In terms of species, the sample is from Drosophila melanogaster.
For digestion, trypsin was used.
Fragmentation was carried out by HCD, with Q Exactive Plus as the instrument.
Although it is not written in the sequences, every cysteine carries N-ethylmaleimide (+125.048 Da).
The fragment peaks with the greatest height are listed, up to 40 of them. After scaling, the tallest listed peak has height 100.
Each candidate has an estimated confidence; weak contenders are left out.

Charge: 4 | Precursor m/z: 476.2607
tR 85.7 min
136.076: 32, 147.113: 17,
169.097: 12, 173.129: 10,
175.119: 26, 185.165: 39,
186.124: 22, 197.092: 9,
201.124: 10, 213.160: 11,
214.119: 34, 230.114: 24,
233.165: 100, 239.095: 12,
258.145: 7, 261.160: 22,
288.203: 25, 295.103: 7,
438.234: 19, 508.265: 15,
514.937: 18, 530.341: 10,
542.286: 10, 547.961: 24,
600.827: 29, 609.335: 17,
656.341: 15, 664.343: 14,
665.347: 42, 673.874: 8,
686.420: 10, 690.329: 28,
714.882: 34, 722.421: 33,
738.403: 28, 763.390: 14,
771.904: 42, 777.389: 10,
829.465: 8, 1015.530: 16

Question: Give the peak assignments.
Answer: 175.119: y1+ +R, 530.341: y4+ +NIK, 829.465: y7+ +NAN, 1015.530: y9+ +GE, 508.265: y9++, 600.827: y11++ +GK, 665.347: y12++ +E, 714.882: y13++ +V, 771.904: y14++ +N, 514.937: y14+++, 547.961: y15+++ +V, 261.160: b2+ +FI, 656.341: y12-H2O++, 763.390: y14-NH3++, 233.165: a2+, 185.165: int. IV-CO, 186.124: int. GK, 213.160: int. IV, 214.119: int. VN

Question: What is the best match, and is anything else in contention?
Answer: {"FIVNVEGKGENANNIKR": "99%"}